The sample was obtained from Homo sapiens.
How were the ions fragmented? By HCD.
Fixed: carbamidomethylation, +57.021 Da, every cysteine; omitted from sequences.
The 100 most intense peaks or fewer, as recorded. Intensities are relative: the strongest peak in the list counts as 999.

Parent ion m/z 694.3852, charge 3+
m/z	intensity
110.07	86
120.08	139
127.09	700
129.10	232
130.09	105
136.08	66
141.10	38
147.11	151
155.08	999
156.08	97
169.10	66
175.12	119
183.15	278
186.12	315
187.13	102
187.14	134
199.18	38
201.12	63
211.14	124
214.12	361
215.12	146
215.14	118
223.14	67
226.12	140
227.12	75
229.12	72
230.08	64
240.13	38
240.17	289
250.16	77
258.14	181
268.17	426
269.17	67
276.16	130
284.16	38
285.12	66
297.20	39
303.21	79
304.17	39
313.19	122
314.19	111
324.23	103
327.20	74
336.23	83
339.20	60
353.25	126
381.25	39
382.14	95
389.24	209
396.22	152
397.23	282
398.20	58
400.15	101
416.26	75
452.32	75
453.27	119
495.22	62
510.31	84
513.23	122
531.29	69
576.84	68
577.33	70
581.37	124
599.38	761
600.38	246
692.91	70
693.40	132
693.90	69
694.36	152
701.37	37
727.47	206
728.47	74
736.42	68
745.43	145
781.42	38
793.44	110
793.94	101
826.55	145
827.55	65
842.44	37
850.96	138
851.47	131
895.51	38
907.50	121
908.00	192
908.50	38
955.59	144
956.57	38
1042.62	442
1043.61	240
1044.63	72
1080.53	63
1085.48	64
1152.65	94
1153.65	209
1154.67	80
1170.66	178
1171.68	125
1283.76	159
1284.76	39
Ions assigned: y1 (147.11), y2 (276.16), y3 (389.24), y5 (599.38), y6 (727.47), y7 (826.55), y8 (955.59), y9 (1042.62), y10 (1170.66), y11 (1283.76), y13^2 (736.42), y14^2 (793.44), y15^2 (850.96), y16^2 (907.50), b2 (155.08), b3 (268.17), b4 (381.25), y1-H2O (129.10), y1-NH3 (130.09), y2-H2O (258.14), y5-H2O (581.37), y10-H2O (1152.65), y10-NH3 (1153.65), y10-H2O^2 (576.84), y15-NH3^2 (842.44), b3-H2O (250.16), b15-H2O^2 (781.42), a2 (127.09), a3 (240.17), a4 (353.25), internal PI-CO (183.15), internal TL-CO (187.14), internal LD-CO (201.12), internal PI (211.14), internal TL (215.14), internal LD (229.12), internal DN (230.08), internal PIL (324.23), internal KPIL (452.32), internal PILE (453.27), b3 isotope (269.17), y10-H2O^2 isotope (577.33), y5 isotope (600.38), y14^2 isotope (793.94), y7 isotope (827.55), y15^2 isotope (851.47), y11 isotope (1284.76)
Possible peptides:
* GPILDNSTLQSEVKPILEK	99%
Modifications: none; Mass error: -3.8 ppm; Intensity explained: 62%; Cleavages seen: 15 of 18; Species: Homo sapiens; Measured neutral mass: 2080.134 Da; Order taken from the database: G1-P2, S7-T8, P15-I16